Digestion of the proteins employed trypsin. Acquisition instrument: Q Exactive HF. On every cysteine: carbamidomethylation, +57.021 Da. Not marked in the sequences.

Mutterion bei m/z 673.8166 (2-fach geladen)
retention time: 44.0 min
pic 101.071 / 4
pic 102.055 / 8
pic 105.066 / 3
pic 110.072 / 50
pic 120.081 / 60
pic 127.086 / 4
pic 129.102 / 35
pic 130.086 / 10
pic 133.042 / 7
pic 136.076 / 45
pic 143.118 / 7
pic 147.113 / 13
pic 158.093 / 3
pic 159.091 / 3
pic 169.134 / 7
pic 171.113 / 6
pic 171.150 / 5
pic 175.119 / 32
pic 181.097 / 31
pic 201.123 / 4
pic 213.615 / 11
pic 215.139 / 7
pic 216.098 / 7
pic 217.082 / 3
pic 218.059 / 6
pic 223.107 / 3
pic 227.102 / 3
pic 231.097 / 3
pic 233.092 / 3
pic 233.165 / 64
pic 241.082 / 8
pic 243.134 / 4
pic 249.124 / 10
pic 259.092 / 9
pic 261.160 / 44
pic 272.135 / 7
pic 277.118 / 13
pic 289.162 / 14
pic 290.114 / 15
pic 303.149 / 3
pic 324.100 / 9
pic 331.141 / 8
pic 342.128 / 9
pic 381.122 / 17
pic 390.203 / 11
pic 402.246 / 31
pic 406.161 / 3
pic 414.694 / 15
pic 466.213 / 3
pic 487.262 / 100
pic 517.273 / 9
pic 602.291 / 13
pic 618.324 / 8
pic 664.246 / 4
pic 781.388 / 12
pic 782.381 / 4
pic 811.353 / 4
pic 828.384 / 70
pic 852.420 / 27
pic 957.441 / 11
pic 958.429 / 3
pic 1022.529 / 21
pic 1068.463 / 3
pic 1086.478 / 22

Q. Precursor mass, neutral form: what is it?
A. In daltons, 1345.619, from (m/z − 1.00728) × 2.

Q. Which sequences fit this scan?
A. {"LFEEPEDPTNR": 0.99}

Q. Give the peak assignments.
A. y1 at 175.12; y2 at 289.16; y4 at 487.26; y5 at 602.29; y7 at 828.38; y7 2+ at 414.69; y9 at 1086.48; b2 at 261.16; b3 at 390.20; y1-NH3 at 158.09; y2-NH3 at 272.14; y7-NH3 at 811.35; y9-H2O at 1068.46; a2 at 233.17; int TN at 216.10; int EP at 227.10; int EE-CO at 231.10; int EE-H2O at 241.08; int FE-CO at 249.12; int EE at 259.09; int FE at 277.12; int PED at 342.13; int FEE at 406.16; E immonium at 102.06; F immonium at 120.08
Further peaks fit a co-eluting peptide: YCGIAYTDQVR [z=2] - b2 at 324.10; b3 at 381.12; y3 at 402.25; y4 at 517.27; y5 at 618.32; y6 at 781.39; y7 at 852.42; y9 at 1022.53